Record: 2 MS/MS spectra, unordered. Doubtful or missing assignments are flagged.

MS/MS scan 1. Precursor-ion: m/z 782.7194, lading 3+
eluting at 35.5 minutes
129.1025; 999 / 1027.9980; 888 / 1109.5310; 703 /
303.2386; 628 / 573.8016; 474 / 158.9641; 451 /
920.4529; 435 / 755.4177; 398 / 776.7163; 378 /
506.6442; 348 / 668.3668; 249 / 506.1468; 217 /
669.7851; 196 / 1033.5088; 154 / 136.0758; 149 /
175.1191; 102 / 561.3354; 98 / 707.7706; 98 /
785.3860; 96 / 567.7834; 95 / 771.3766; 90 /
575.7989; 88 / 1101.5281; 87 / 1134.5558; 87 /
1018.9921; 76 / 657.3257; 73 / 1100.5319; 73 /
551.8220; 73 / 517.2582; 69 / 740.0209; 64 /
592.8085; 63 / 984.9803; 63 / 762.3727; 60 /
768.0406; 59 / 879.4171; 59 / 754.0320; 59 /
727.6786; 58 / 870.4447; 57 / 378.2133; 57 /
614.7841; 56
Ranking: unknown
Neutral mass: 2345.136 Da

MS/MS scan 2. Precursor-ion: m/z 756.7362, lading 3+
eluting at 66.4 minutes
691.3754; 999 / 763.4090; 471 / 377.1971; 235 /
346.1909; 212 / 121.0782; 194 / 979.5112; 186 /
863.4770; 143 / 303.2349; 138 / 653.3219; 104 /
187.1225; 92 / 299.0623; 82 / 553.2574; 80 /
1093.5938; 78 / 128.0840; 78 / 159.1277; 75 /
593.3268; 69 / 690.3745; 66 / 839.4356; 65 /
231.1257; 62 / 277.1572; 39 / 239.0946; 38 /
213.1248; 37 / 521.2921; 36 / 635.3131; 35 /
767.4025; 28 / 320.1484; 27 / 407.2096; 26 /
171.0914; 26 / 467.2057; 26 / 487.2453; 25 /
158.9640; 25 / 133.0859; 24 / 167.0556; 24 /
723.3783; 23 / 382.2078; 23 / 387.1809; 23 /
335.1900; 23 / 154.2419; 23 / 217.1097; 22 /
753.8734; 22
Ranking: no peptide assigned
Neutral mass: 2267.187 Da

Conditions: Protein digestion was performed with trypsin. The instrument used was Q Exactive HF.